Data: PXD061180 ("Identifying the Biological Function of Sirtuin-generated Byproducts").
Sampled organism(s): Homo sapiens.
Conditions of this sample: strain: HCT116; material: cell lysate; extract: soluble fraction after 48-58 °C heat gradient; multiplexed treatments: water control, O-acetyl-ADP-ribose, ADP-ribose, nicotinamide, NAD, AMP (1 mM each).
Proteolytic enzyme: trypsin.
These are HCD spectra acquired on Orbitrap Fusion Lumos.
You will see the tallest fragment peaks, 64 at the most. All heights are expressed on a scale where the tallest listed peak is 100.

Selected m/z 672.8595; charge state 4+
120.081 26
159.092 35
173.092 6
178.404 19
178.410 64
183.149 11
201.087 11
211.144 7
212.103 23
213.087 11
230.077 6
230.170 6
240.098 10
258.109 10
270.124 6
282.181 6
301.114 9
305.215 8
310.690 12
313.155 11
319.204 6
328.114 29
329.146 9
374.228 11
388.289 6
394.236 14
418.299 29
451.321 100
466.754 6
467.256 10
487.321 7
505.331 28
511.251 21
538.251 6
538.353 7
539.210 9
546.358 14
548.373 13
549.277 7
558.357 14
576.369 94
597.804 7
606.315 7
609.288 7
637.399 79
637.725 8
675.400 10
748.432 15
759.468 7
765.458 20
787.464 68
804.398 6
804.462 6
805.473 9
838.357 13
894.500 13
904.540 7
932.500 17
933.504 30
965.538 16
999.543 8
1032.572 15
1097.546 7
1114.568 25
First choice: (tmtpro)-LSAPNPDDPLANDVAEQWK(tmtpro)
Confidence: 0.99
PTMs: a TMTpro tag on the N-terminus and a TMTpro tag on K19
Molecular formula: C107[13C]14H188N26[15N]4O38
Calculated mass: 2687.4052 Da
Precursor error: +1.4 ppm
Share of listed intensity explained: 70%
Backbone bonds with an ion: 11 of 18
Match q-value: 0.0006
Protein match: Ubiquitin-conjugating enzyme E2 N (UBE2N, P61088)
Protein positions: 112-130
Species: Homo sapiens
Labelled peaks: 159.092: Imm-W | 173.092: int(AE-CO) | 183.149: int(PL-CO) | 201.087: int(AE) | 211.144: int(PL) | 212.103: int(PN) | 213.087: int(PD) | 230.077: int(ND) | 240.098: int(EQ-H2O) | 258.109: int(EQ) | 282.181: int(PLA) | 301.114: int(AND) | 305.215: cleaved tag | 310.690: y2-NH3++ | 319.204: y2++ | 328.114: int(PDD) | 329.146: int(NDV) | 418.299: b1 | 451.321: y1 | 487.321: b2-H2O | 505.331: b2 | 511.251: int(PLAND) | 538.251: int(PDDPL) | 539.210: int(PNPDD) | 548.373: a3 | 558.357: b3-H2O | 576.369: b3 | 609.288: int(PDDPLA) | 637.399: y2 | 748.432: y3-NH3 | 759.468: a5 | 765.458: y3 | 787.464: b5 | 894.500: y4 | 965.538: y5 | 999.543: b7 | 1097.546: b8-NH3 | 1114.568: b8